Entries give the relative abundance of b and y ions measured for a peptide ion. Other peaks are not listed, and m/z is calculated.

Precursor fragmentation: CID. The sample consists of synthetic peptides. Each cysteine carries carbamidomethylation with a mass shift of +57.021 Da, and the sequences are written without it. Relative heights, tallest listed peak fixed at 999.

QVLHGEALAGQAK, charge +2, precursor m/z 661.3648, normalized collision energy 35
218.150;60 y_2
228.134;40 b_2
329.698;30 y_7^2
341.218;80 b_3
346.208;40 y_3
403.230;170 y_4
460.253;130 b_9^2
474.267;180 y_5
478.277;160 b_4
488.764;30 b_10^2
491.259;500 y_10^2
535.299;50 b_5
547.801;619 y_11^2
552.793;40 b_11^2
587.351;110 y_6
588.312;90 b_12^2
597.336;80 y_12^2
735.378;80 b_7
787.431;120 y_8
844.452;999 y_9
848.462;60 b_8
919.500;110 b_9
976.521;30 b_10
981.511;480 y_10
1094.595;310 y_11
1104.580;50 b_11
1175.617;60 b_12
1193.664;20 y_12

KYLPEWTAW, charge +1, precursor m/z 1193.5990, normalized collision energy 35
405.250;40 b_3
563.261;50 y_4
631.345;140 b_5
692.304;20 y_5
789.357;869 y_6
817.424;400 b_6
902.441;270 y_7
918.472;490 b_7
989.509;999 b_8
1065.504;60 y_8

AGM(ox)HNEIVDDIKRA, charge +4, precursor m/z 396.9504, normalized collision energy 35
129.066;30 b_2
244.171;959 y_4^2
246.156;30 y_2
264.105;20 b_5^2
301.685;90 y_5^2
328.626;60 b_6^2
353.533;40 y_9^3
359.198;60 y_6^2
374.251;180 y_3
385.169;90 b_7^2
391.547;20 y_10^3
408.732;290 y_7^2
413.160;20 b_4
434.703;90 b_8^2
437.233;90 y_11^3
447.215;10 b_12^3
465.274;280 y_8^2
486.245;659 y_12^3
492.216;70 b_9^2
499.249;100 b_13^3
505.252;999 y_13^3
527.203;20 b_5
529.796;50 y_9^2
549.730;170 b_10^2
586.817;20 y_10^2
602.362;10 y_5
655.347;20 y_11^2
656.246;60 b_6
717.389;20 y_6
769.330;80 b_7

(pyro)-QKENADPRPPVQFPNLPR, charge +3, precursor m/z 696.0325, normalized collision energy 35
554.257;10 b_5
582.830;20 y_10^2
596.352;20 y_5
669.284;230 b_6
709.407;999 y_12^2
766.920;20 y_13^2
802.439;20 y_14^2
859.460;40 y_15^2
923.982;10 y_16^2
1164.652;20 y_10

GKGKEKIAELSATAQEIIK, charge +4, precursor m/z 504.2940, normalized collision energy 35
147.113;46 y_1
186.124;23 b_2
243.145;46 b_3
260.197;115 y_2
314.692;57 b_6^2
315.695;69 y_5^2
351.213;80 y_6^2
352.213;23 b_10^3
371.240;46 b_4
373.281;115 y_3
381.224;69 b_11^3
401.737;161 y_7^2
404.903;138 b_12^3
406.753;34 b_8^2
437.256;149 y_8^2
438.586;425 b_13^3
462.265;425 b_14^3
471.274;138 b_9^2
480.772;80 y_9^2
527.816;149 b_10^2
537.314;34 y_10^2
547.965;126 b_16^3
548.645;69 y_15^3
571.332;276 b_11^2
585.660;390 b_17^3
591.344;69 y_16^3
601.835;23 y_11^2
606.851;539 b_12^2
610.351;80 y_17^3
623.354;999 b_18^3
628.378;184 b_6
630.382;505 y_5
637.354;23 y_12^2
653.049;57 y_18^3
657.375;241 b_13^2
692.893;69 b_14^2
693.896;57 y_13^2
701.419;241 y_6
756.923;23 b_15^2
802.467;103 y_7
812.499;172 b_8
821.444;92 b_16^2
822.464;23 y_15^2
873.504;23 y_8
877.986;138 b_17^2

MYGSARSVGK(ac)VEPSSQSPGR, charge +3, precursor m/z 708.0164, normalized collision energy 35
295.111;20 b_2
329.193;50 y_3
408.204;360 y_8^2
416.225;80 y_4
426.705;10 b_8^2
455.216;10 b_9^2
472.725;50 y_9^2
510.202;20 b_5
522.259;40 y_10^2
540.269;120 b_10^2
544.284;50 y_5
589.803;290 b_11^2
607.312;40 y_11^2
631.316;140 y_6
635.823;70 y_12^2
654.324;839 b_12^2
666.303;30 b_6
685.357;30 y_13^2
718.348;40 y_7
728.873;20 y_14^2
746.367;70 b_14^2
753.335;20 b_7
789.883;40 b_15^2
815.401;999 y_8
842.442;30 y_16^2
852.403;80 b_8
853.912;80 b_16^2
885.958;20 y_17^2
897.428;80 b_17^2
909.425;30 b_9
914.469;300 y_18^2
944.443;230 y_9
945.954;40 b_18^2
974.465;10 b_19^2
996.001;60 y_19^2
1043.512;50 y_10
1079.530;50 b_10
1178.599;60 b_11
1270.639;10 y_12
1307.641;160 b_12

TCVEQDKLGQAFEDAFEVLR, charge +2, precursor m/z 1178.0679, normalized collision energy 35
387.271;40 y_3
490.197;30 b_4
516.314;40 y_4
618.255;40 b_5
663.382;70 y_5
689.327;20 b_12^2
733.282;110 b_6
734.420;529 y_6
811.930;100 y_14^2
846.880;10 b_15^2
849.446;210 y_7
861.377;60 b_7
869.444;20 y_15^2
920.415;10 b_16^2
933.473;80 y_16^2
974.461;310 b_8
978.489;160 y_8
984.936;20 b_17^2
997.995;100 y_17^2
1031.483;80 b_9
1047.529;110 y_18^2
1091.012;20 b_19^2
1125.557;340 y_9
1127.544;50 y_19^2
1159.541;240 b_10
1196.595;360 y_10
1230.578;70 b_11
1324.653;130 y_11
1377.647;40 b_12
1381.675;999 y_12
1494.759;460 y_13
1506.689;70 b_13
1621.716;290 b_14
1622.854;400 y_14
1692.753;20 b_15
1737.881;130 y_15
1839.822;30 b_16
1865.939;20 y_16
1968.864;40 b_17
1994.982;20 y_17

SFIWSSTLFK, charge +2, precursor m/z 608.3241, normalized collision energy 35
235.108;260 b_2
294.181;50 y_2
348.192;250 b_3
407.265;30 y_3
434.732;10 y_7^2
491.274;450 y_8^2
508.313;60 y_4
534.271;190 b_4
564.808;20 y_9^2
595.345;130 y_5
621.303;40 b_5
682.377;390 y_6
708.335;30 b_6
809.383;10 b_7
868.456;999 y_7
922.467;20 b_8
981.540;519 y_8
1069.535;80 b_9

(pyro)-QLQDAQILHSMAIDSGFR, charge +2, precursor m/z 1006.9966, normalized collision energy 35
322.187;10 y_2
353.182;140 b_3
379.209;30 y_3
466.241;519 y_4
468.209;559 b_4
492.234;20 y_9^2
539.246;519 b_5
560.764;20 y_10^2
581.268;180 y_5
617.306;40 y_11^2
624.806;10 b_11^2
660.324;20 b_12^2
667.305;100 b_6
673.848;40 y_12^2
694.352;170 y_6
737.877;60 y_13^2
765.389;260 y_7
773.396;519 y_14^2
774.380;60 b_14^2
780.389;549 b_7
830.909;100 y_15^2
893.473;160 b_8
894.939;90 y_16^2
896.429;240 y_8
951.481;40 y_17^2
983.461;799 y_9
1030.532;220 b_9
1117.564;160 b_10
1120.520;999 y_10
1233.604;769 y_11
1248.604;80 b_11
1319.641;160 b_12
1346.688;260 y_12
1432.725;160 b_13
1474.747;100 y_13
1545.784;20 y_14
1547.752;430 b_14
1634.784;20 b_15
1660.811;10 y_15
1838.874;30 b_17

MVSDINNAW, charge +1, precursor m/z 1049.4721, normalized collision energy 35
433.175;30 b_4
504.220;90 y_4
546.259;80 b_5
617.304;40 y_5
660.302;90 b_6
732.331;110 y_6
774.345;160 b_7
819.363;130 y_7
845.382;999 b_8
918.432;20 y_8

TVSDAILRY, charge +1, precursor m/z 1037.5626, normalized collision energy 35
451.266;20 y_3
474.219;20 b_5
564.350;20 y_4
587.304;40 b_6
635.388;999 y_5
700.388;10 b_7
750.414;30 y_6
837.446;20 y_7
856.489;420 b_8
936.515;10 y_8

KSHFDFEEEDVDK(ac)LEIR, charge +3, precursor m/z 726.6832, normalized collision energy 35
288.203;260 y_2
350.721;30 y_5^2
353.193;30 b_3
381.682;20 b_6^2
408.235;60 y_6^2
417.246;390 y_3
446.203;40 b_7^2
457.769;50 y_7^2
500.262;60 b_4
510.725;120 b_8^2
515.282;20 y_8^2
530.330;420 y_4
575.246;280 b_9^2
579.804;30 y_9^2
615.289;100 b_5
632.759;699 b_10^2
644.325;60 y_10^2
682.294;719 b_11^2
700.435;280 y_5
708.846;130 y_11^2
739.807;160 b_12^2
762.357;30 b_6
782.380;50 y_12^2
815.462;999 y_6
824.860;729 b_13^2
839.894;20 y_13^2
881.402;829 b_14^2
891.400;70 b_7
913.428;40 y_14^2
914.531;210 y_7
945.923;889 b_15^2
981.958;20 y_15^2
1002.465;719 b_16^2
1020.442;70 b_8
1025.474;50 y_16^2
1029.557;150 y_8
1149.485;80 b_9
1158.600;50 y_9
1264.512;80 b_10
1287.643;10 y_10
1363.580;50 b_11
1478.607;10 b_12